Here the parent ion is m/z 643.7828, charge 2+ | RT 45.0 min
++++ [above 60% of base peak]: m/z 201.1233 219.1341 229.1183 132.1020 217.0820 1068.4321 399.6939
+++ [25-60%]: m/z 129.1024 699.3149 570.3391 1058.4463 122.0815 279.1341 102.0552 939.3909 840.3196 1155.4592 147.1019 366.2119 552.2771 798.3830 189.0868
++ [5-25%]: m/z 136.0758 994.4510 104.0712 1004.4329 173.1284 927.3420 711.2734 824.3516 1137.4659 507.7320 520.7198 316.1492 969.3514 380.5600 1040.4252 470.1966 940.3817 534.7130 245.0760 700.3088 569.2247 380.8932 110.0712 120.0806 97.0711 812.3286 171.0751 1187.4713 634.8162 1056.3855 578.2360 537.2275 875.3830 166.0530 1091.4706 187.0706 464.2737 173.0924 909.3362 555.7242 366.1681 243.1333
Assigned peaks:
  102.0552 immonium E
  132.1020 y1
  136.0758 immonium Y
  189.0868 int. ES-CO
  201.1233 a2
  217.0820 int. ES
  219.1341 y2
  229.1183 b2
  245.0760 int. DE
  470.1966 b7++
  520.7198 y8-H2O++
  534.7130 b8++
  569.2247 b9-H2O++
  578.2360 b9++
  824.3516 b6
  939.3909 b7
  994.4510 y8-CH4SO
  1004.4329 b8-CH4SO
  1040.4252 y8-H2O
  1058.4463 y8
  1068.4321 b8
  1091.4706 b9-CH4SO
  1137.4659 b9-H2O
  1155.4592 b9
Rank 1: VEYREM(ox)DESL
Probability correct: 0.99
Next best: none found
Mods: oxidation on M6
Chemical formula: C53H83N13O22S
Monoisotopic mass: 1285.5496 Da
Intensity explained: 54%
Backbone bonds with an ion: 5 of 9
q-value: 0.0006
Protein: Lysine-specific histone demethylase 1A (KDM1A, O60341)
Position in protein: 118-127
Observed mass: 1285.551 Da
Residues the ladder does not order: V1-E2, Y3-M6

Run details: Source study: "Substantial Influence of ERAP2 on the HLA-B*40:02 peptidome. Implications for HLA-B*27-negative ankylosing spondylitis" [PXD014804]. The sample derives from Homo sapiens. Experimental condition: strain: HMy2.C1R transfected with HLA-B*40:02; material: B lymphoblastoid cells; extract: HLA class I-bound peptides (W6/32 immunoaffinity, acid elution). The samples were not digested with a protease. How were the spectra acquired? On Q Exactive, using HCD.